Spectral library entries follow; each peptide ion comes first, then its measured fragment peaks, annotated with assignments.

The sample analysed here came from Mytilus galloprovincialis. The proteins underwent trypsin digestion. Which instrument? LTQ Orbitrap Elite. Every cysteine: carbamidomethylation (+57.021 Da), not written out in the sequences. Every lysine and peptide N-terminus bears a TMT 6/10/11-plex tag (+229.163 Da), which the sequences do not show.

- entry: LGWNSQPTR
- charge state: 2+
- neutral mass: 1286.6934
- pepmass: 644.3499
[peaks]
mass=110.070;height=119
mass=158.091;height=80 <y1-NH3+>
mass=175.118;height=275 <y1+>
mass=188.158;height=104
mass=199.106;height=70
mass=230.168;height=1000 <tag ion>
mass=244.106;height=85
mass=248.178;height=97
mass=253.240;height=585
mass=253.252;height=546
mass=255.246;height=667
mass=255.259;height=671
mass=257.266;height=684
mass=259.138;height=110 <y2-NH3+>
mass=259.260;height=790
mass=259.272;height=772
mass=261.267;height=790
mass=315.257;height=165 <a1+>
mass=317.173;height=183
mass=343.252;height=131 <b1+>
mass=356.190;height=264 <y3-NH3+>
mass=373.216;height=152 <y3+>
mass=376.272;height=67
mass=387.247;height=74
mass=400.272;height=146 <b2+>
mass=445.794;height=94
mass=558.356;height=94 <a3+>
mass=586.351;height=139 <b3+>
mass=672.398;height=73 <a4+>
mass=700.391;height=224 <b4+>
mass=759.429;height=109 <a5+>
mass=787.425;height=135 <b5+>
mass=915.481;height=74 <b6+>
mass=945.446;height=243 <y8+>
mass=1058.526;height=82
mass=1129.564;height=222
mass=1130.565;height=688
mass=1132.573;height=71
mass=1133.561;height=148
mass=1287.676;height=131
Assignment confidence: 0.99

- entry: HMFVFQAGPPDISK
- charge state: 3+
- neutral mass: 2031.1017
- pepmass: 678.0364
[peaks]
mass=101.070;height=101 <immonium Q>
mass=120.080;height=652 <immonium F>
mass=136.075;height=82
mass=155.080;height=122 <internal GP>
mass=213.085;height=218 <internal PD>
mass=230.168;height=654 <tag ion>
mass=251.245;height=411
mass=253.253;height=448
mass=257.253;height=429
mass=257.266;height=328
mass=259.260;height=415
mass=259.272;height=490
mass=261.267;height=523
mass=276.132;height=75 <internal FQ>
mass=310.137;height=133 <internal PPD>
mass=323.170;height=110 <b3++>
mass=339.232;height=119 <a1+>
mass=367.226;height=584 <b1+>
mass=372.703;height=78 <b4++>
mass=376.273;height=237 <y1+>
mass=463.304;height=586 <y2+>
mass=470.271;height=82 <a2+>
mass=487.304;height=111
mass=498.266;height=851 <b2+>
mass=576.388;height=443 <y3+>
mass=617.339;height=312 <a3+>
mass=630.335;height=104
mass=645.333;height=1000 <b3+>
mass=650.366;height=215
mass=691.413;height=370 <y4+>
mass=716.406;height=238 <a4+>
mass=744.400;height=728 <b4+>
mass=788.466;height=893 <y5+>
mass=863.473;height=110 <a5+>
mass=885.517;height=278 <y6+>
mass=891.468;height=271 <b5+>
mass=908.496;height=76
mass=942.539;height=76 <y7+>
mass=1019.522;height=143 <b6+>
mass=1290.771;height=128
Assignment confidence: 0.99